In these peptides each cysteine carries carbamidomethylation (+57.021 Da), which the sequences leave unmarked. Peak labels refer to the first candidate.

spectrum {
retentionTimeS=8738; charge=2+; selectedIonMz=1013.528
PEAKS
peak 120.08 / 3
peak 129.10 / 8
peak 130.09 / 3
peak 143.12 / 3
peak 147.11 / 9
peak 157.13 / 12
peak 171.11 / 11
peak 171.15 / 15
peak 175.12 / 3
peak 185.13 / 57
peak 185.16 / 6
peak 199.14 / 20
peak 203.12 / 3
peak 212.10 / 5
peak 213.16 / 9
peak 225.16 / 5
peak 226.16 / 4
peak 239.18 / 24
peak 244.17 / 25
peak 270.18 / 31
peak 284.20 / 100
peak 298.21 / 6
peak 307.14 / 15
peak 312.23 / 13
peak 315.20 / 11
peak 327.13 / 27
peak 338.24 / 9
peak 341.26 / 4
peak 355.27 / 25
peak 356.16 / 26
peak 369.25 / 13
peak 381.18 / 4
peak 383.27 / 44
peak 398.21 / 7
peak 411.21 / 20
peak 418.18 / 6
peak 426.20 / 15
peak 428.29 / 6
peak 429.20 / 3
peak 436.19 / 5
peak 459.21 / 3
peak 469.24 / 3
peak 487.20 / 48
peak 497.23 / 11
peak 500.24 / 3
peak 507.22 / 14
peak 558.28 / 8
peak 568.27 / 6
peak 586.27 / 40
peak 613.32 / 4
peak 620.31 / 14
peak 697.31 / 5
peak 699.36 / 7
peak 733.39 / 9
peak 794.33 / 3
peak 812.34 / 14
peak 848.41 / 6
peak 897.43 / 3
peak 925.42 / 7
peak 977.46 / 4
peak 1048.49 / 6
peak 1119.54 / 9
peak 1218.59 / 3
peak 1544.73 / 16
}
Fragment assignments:
  147.11 y1 +K
  307.14 y2 +C
  436.19 y3 +E
  507.22 y4 +A
  620.31 y5 +L
  733.39 y6 +I
  848.41 y7 +D
  977.46 y8 +E
  1048.49 y9 +A
  1119.54 y10 +A
  1218.59 y11 +V
  1544.73 y14 +PND
  185.13 b2 +IA
  284.20 b3 +V
  383.27 b4 +V
  129.10 y1-H2O
  130.09 y1-NH3
  418.18 y3-H2O
  157.13 a2
  355.27 a4
  270.18 internal AVV
  298.21 internal VVV
  327.13 internal PND
  369.25 internal AVVV
  426.20 internal VPND
  429.20 internal AEDI
  497.23 internal PNDVA
  568.27 internal PNDVAA
Ranked matches:
* IAVVVPNDVAAEDILAECK | very strong
Monoisotopic mass: 2025.0452 Da; Backbone bonds with an ion: 15 of 18; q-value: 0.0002; Protein's organism: Proteus mirabilis

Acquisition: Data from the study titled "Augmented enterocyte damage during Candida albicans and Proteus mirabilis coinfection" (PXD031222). The study covers Candida albicans and Proteus mirabilis HI4320. Sample details: strain: HI4320; medium: KBM cell culture medium; treatment: none (unconditioned medium); time: 5 h. The protease here was trypsin. MS used: Q Exactive HF.